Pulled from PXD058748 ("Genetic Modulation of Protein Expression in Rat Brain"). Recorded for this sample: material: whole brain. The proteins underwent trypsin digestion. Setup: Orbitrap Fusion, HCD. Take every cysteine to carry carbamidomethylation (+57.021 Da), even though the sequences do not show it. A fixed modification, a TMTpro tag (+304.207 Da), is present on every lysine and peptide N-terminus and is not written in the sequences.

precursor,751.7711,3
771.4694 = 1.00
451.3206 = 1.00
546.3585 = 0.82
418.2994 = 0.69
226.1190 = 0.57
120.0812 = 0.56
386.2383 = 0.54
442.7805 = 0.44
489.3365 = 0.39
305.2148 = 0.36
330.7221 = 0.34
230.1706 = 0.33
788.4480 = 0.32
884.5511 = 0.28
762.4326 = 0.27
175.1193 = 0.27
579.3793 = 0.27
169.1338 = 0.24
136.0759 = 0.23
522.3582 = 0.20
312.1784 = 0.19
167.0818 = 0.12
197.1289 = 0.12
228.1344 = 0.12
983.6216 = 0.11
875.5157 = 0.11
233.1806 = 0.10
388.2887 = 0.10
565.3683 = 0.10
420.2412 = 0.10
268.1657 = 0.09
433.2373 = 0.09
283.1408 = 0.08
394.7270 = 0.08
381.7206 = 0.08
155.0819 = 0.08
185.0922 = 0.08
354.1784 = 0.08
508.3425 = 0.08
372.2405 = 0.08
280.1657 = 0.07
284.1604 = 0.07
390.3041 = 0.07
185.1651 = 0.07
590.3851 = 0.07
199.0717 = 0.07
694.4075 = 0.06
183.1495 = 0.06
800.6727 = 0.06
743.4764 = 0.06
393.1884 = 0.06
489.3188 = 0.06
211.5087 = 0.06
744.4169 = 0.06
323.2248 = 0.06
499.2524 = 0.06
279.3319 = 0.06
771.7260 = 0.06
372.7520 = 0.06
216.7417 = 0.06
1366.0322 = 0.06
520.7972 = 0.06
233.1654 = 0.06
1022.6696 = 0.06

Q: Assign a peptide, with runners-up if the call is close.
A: LAGPQLVQMFIGDGAK (0.99)

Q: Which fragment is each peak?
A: y(1) (451.3206), y(2) (522.3582), y(3) (579.3793), y(4) (694.4075), b(1) (418.2994), b(2) (489.3365), b(3) (546.3585), b(5) (771.4694), b(6) (884.5511), b(7) (983.6216), a(1) (390.3041), a(5) (743.4764), int GP (155.0819), int PQ (226.1190), int VQ (228.1344), int GPQ (283.1408), int AGPQ (354.1784), imm(F) (120.0812), whole tag (305.2148)

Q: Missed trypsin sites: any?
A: No.

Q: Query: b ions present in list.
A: b1, b2, b3, b5, b6 and b7.

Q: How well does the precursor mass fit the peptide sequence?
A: The error is +3.0 ppm, given a calculated m/z of 751.7689.

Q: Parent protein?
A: 26S proteasome regulatory subunit 6A (Psmc3, Q63569), residues 251 to 266.